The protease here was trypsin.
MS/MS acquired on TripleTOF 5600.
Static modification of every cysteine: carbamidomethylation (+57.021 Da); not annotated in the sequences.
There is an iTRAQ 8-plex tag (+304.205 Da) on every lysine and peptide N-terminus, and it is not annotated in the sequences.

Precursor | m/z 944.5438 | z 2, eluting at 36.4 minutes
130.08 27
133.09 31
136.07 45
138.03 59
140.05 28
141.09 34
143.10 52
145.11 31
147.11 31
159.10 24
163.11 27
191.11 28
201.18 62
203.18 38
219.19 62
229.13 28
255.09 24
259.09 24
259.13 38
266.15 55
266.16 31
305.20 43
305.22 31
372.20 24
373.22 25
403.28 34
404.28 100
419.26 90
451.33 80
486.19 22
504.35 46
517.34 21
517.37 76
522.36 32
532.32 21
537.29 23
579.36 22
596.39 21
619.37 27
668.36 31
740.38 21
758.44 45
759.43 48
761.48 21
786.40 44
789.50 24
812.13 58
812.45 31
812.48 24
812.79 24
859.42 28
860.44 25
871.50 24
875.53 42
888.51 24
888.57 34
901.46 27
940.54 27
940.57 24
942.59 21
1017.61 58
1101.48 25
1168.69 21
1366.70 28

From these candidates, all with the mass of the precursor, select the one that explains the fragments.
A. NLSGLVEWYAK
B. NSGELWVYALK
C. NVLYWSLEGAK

A, which is NLSGLVEWYAK.

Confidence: confident, 98%
Fragment ions: 136.07 Imm-Y | 419.26 b1 | 451.33 y1 | 504.35 a2 | 522.36 y2 | 619.37 b3 | 871.50 y4 | 1017.61 b7 | 1366.70 b9